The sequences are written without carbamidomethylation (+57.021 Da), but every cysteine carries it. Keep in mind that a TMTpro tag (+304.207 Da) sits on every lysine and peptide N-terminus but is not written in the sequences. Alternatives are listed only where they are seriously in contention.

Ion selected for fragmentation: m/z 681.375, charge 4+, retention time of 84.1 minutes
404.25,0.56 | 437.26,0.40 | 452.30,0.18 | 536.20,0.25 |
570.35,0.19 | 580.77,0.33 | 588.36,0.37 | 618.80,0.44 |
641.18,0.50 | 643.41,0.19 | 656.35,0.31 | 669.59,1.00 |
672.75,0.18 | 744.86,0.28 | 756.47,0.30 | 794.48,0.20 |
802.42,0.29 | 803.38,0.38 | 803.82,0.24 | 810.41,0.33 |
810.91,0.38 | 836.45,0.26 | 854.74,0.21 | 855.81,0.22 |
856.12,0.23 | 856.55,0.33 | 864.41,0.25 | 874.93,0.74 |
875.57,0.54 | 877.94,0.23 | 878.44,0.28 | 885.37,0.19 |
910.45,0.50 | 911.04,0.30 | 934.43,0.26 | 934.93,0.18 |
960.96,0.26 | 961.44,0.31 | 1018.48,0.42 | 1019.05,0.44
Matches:
  VPSVDTAENDEHRVILQLLNR | confident
Chemical formula: C111[13C]7H197N33[15N]2O38
Calculated mass: 2721.4734 Da
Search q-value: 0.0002
Observed mass: 2721.471 Da
Stretches of unproven order: P2-S3, N9-R13, Q17-R21
Fragment matches:
404.25,0.56 b1+ | 437.26,0.40 unknown | 452.30,0.18 unknown | 536.20,0.25 unknown |
570.35,0.19 b3-H2O+ | 580.77,0.33 unknown | 588.36,0.37 b3+ | 618.80,0.44 b14+++ |
641.18,0.50 y16+++ | 643.41,0.19 y5+ | 656.35,0.31 unknown | 669.59,1.00 unknown |
672.75,0.18 unknown | 744.86,0.28 unknown | 756.47,0.30 y6+ | 794.48,0.20 unknown |
802.42,0.29 b5+ | 803.38,0.38 unknown | 803.82,0.24 unknown | 810.41,0.33 unknown |
810.91,0.38 y13++ | 836.45,0.26 unknown | 854.74,0.21 unknown | 855.81,0.22 unknown |
856.12,0.23 unknown | 856.55,0.33 unknown | 864.41,0.25 unknown | 874.93,0.74 y14++ |
875.57,0.54 unknown | 877.94,0.23 b13++ | 878.44,0.28 unknown | 885.37,0.19 b6-H2O+ |
910.45,0.50 y15++ | 911.04,0.30 unknown | 934.43,0.26 unknown | 934.93,0.18 unknown |
960.96,0.26 unknown | 961.44,0.31 y16++ | 1018.48,0.42 y17++ | 1019.05,0.44 unknown

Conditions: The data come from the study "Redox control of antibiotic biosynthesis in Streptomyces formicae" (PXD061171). The sample derives from Streptomyces formicae. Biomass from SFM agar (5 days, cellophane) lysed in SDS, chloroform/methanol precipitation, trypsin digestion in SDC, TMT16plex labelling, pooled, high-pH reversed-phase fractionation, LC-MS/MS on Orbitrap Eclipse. Sample details: material: whole-cell biomass; medium: SFM agar; time: 5 days growth. The peptides come from proteins digested with trypsin. Fragmentation: CID; instrument: Orbitrap Eclipse. Fragment tolerance: 0.5 m/z.